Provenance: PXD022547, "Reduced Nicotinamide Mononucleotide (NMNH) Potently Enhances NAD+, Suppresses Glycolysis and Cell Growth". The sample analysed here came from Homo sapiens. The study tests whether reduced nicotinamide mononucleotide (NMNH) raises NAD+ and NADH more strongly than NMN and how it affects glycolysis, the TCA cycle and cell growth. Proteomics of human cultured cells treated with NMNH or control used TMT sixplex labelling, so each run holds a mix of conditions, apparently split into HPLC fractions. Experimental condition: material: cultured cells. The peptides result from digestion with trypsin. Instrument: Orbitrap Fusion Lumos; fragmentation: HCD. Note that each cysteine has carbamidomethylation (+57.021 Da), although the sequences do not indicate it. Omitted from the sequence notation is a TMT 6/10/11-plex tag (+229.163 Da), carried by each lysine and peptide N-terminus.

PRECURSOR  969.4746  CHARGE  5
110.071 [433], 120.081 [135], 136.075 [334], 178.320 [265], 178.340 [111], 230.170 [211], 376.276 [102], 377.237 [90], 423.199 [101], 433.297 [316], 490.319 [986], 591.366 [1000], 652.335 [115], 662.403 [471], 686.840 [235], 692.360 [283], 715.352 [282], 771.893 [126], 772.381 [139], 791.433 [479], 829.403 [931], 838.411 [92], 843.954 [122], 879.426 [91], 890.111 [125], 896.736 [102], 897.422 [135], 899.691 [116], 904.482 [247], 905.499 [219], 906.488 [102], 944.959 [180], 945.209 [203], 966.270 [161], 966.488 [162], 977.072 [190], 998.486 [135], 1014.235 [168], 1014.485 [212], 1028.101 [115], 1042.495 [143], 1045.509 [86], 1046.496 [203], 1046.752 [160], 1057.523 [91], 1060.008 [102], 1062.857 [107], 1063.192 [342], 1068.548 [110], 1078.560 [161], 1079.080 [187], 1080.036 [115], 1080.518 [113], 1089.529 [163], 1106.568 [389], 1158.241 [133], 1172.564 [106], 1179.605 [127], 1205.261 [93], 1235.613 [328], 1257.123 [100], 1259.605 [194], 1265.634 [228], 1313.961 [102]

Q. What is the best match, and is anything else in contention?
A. FWEVISDEHGIDPTGTYHGDSDLQLDRISVYYNEATGGK
Confidence: 98%

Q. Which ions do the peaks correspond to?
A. 110.071 -> immonium H | 120.081 -> immonium F | 136.075 -> immonium Y | 230.170 -> tag ion | 376.276 -> y1 | 377.237 -> b1 | 423.199 -> internal HGID | 433.297 -> y2 | 490.319 -> y3 | 591.366 -> y4 | 662.403 -> y5 | 686.840 -> b9 2+ | 692.360 -> b3 | 715.352 -> b10 2+ | 771.893 -> b11 2+ | 791.433 -> b4 | 829.403 -> b12 2+ | 843.954 -> y13 2+ | 896.736 -> b22 3+ | 998.486 -> b16-H2O 2+ | 1062.857 -> y27 3+ | 1063.192 -> y27 3+ iso1 | 1068.548 -> y8 | 1106.568 -> b7 | 1179.605 -> y19 2+ | 1235.613 -> b8 | 1257.123 -> y21-NH3 2+ | 1265.634 -> y21 2+ | 1313.961 -> y34 3+

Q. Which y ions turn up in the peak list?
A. y1, y2, y3, y4, y5, y8, y13, y19, y21, y27 and y34.

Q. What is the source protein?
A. Tubulin beta chain (TUBB, P07437), residues 20 to 58.

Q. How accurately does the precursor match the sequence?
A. Calculated m/z 969.4764 implies an error of -1.8 ppm.

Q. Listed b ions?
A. b1, b3, b4, b7, b8, b9, b10, b11, b12 and b22.